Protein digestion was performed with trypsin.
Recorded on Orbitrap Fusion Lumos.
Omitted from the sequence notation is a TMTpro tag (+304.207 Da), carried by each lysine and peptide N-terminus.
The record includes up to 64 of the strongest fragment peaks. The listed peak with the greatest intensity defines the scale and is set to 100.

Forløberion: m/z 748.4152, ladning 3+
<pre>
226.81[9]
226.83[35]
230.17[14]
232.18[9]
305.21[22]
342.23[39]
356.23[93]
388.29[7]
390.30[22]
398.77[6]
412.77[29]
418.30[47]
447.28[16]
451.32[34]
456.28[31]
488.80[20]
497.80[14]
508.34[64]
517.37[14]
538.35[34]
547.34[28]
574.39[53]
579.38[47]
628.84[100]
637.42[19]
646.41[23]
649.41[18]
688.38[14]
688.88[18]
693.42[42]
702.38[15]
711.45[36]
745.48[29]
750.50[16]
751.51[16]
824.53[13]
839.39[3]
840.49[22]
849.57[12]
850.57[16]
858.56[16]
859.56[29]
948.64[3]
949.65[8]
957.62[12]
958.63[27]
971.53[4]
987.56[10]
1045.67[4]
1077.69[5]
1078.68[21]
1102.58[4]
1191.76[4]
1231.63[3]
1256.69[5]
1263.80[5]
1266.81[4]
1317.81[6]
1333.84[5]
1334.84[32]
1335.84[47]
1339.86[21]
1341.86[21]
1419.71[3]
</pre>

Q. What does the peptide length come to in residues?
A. Length: 15 residues.

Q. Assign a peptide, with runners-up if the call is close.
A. LVGHLSTEDFFNAGK (0.99)

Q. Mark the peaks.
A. 628.84 -> b9²⁺, 356.23 -> b4²⁺, 508.34 -> y2, 574.39 -> b3, 579.38 -> y3, 418.30 -> b1, 693.42 -> y4, 711.45 -> b4, 451.32 -> y1, 456.28 -> b6²⁺, 412.77 -> b5²⁺, 305.21 -> whole tag, 840.49 -> y5, 390.30 -> a1, 447.28 -> b6-H2O²⁺, 702.38 -> b10²⁺, 517.37 -> b2, 497.80 -> b7-H2O²⁺, 824.53 -> b5, 987.56 -> y6, 1256.69 -> b9, 1102.58 -> y7, 1419.71 -> y10, 1231.63 -> y8
Further peaks fit a co-eluting peptide: IEVVLVSK (2+), giving 538.35 -> y2, 547.34 -> b2, 637.42 -> y3, 646.41 -> b3, 745.48 -> b4, 750.50 -> y4, 849.57 -> y5, 858.56 -> b5, 948.64 -> y6, 957.62 -> b6